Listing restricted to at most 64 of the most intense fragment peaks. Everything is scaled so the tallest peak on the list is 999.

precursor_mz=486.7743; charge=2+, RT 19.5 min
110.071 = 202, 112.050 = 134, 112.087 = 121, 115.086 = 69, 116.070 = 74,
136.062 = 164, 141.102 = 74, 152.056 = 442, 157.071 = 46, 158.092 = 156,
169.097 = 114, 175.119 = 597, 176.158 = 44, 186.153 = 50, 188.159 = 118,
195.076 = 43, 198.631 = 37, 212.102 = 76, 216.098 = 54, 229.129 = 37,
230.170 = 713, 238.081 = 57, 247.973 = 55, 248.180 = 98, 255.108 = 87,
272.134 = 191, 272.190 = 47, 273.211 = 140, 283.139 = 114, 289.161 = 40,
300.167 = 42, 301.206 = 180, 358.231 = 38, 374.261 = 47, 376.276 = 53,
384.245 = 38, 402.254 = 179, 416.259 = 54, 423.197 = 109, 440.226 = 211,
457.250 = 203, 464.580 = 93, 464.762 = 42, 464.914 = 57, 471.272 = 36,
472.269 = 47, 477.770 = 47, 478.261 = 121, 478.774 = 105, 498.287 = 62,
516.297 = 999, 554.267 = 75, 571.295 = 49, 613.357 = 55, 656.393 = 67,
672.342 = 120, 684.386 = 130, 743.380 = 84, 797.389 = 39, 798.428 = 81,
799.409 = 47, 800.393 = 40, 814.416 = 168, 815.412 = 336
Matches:
1. (tmt)-ATNPANR	0.90
PTMs: a TMT 6/10/11-plex tag on the N-terminus
Precursor error: -1.1 ppm
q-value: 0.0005
Precursor neutral mass: 971.534 Da
Explained peaks:
112.087: immonium R-NH3
141.102: internal-PA-CO
158.092: y1-NH3
169.097: internal-PA
175.119: y1
212.102: internal-NP
216.098: internal-TN
229.129: y4 2+
230.170: whole tag
272.134: y2-NH3
273.211: a1
283.139: internal-NPA
289.161: y2
301.206: b1
374.261: a2
384.245: b2-H2O
402.254: b2
440.226: y4-NH3
457.250: y4
477.770: p-H2O 2+
478.261: p-NH3 2+
498.287: b3-H2O
516.297: b3
554.267: y5-NH3
571.295: y5
656.393: a5
672.342: y6
684.386: b5
798.428: b6

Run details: Digestion protease: trypsin. Dissociation method: HCD.